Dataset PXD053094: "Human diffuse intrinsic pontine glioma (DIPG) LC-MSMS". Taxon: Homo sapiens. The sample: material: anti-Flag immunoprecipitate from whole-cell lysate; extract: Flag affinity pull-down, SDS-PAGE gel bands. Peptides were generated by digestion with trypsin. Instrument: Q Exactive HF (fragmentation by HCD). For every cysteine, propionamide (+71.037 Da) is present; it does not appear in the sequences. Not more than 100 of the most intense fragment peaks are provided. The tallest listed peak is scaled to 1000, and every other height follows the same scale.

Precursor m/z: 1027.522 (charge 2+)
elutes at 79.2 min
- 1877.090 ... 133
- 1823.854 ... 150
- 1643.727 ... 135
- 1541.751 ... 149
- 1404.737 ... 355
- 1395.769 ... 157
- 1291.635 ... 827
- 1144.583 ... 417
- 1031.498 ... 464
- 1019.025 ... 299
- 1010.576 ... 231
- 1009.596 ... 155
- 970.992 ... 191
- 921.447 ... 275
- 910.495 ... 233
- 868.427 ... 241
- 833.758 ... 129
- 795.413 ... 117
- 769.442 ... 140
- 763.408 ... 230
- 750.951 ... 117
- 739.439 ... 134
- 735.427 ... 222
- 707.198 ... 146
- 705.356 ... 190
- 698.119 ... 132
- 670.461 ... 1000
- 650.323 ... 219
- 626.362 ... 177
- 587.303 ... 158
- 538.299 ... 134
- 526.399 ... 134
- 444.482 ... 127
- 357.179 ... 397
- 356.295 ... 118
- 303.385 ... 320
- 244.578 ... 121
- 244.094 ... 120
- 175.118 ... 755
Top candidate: LVGEGGHLFLYYTVENSR (0.99)
Mods: none
Formula: C94H140N24O28
Backbone bonds with an ion: 10 of 17
From protein: Ribosomal oxygenase 1 (RIOX1, Q9H6W3)
Residues: 558-575
Precursor neutral mass: 2053.029 Da
Fragment assignments: y_1 = 175.118, internal EN = 244.094, b_7 = 650.323, y_6 = 705.356, b_8 = 763.408, y_7 = 868.427, b_9 = 910.495, y_16^2+ = 921.447, y_17^2+ = 970.992, prec-NH3^2+ = 1019.025, y_8 = 1031.498, y_9 = 1144.583, y_10 = 1291.635, y_11 = 1404.737, y_12 = 1541.751, y_16-H2O = 1823.854